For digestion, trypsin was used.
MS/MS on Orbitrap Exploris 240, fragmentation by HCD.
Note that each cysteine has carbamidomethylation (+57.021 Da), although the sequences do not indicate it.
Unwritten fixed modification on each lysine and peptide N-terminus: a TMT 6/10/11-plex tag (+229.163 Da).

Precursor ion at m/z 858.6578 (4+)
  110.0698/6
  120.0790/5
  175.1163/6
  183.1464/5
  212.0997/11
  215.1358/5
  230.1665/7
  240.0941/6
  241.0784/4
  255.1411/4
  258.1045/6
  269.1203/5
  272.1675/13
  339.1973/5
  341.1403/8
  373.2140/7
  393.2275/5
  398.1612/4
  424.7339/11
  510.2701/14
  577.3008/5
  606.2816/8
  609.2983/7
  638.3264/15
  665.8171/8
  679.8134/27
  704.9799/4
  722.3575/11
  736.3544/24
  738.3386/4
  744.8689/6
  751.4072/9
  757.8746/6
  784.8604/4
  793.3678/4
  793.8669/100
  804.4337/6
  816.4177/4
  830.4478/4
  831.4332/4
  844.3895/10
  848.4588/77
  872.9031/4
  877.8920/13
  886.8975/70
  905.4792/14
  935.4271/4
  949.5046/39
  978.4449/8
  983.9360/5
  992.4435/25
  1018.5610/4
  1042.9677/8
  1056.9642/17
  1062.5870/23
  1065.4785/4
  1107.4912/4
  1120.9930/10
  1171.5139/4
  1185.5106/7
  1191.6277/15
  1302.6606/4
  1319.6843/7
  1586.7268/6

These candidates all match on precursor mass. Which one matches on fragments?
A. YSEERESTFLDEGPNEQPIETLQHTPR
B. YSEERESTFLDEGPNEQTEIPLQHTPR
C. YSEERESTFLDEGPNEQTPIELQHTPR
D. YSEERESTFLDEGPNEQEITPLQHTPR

D = YSEERESTFLDEGPNEQEITPLQHTPR. Count the b and y ions that match: 21 for A, 24 for B, 22 for C and 26 for D.

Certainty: 0.99
Fragment matches: {"175.1163": "y1", "272.1675": "y2", "373.2140": "y3", "510.2701": "y4", "638.3264": "y5", "751.4072": "y6", "848.4588": "y7", "424.7339": "y7++", "949.5046": "y8", "1062.5870": "y9", "1191.6277": "y10", "1319.6843": "y11", "393.2275": "b1", "609.2983": "b3", "738.3386": "b4", "606.2816": "b8++", "679.8134": "b9++", "736.3544": "b10++", "1586.7268": "b11", "793.8669": "b11++", "886.8975": "b13++", "935.4271": "b14++", "992.4435": "b15++", "1056.9642": "b16++", "1120.9930": "b17++", "1185.5106": "b18++", "255.1411": "y2-NH3", "830.4478": "y7-H2O", "831.4332": "y7-NH3", "1302.6606": "y11-NH3", "784.8604": "b11-H2O++", "877.8920": "b13-H2O++", "983.9360": "b15-NH3++", "212.0997": "internal PN", "215.1358": "internal IT", "240.0941": "internal EQ-H2O", "258.1045": "internal EQ", "269.1203": "internal GPN", "339.1973": "internal PLQ", "341.1403": "internal PNE", "398.1612": "internal EGPN", "577.3008": "internal PLQHT", "110.0698": "immonium H", "120.0790": "immonium F", "230.1665": "whole tag"}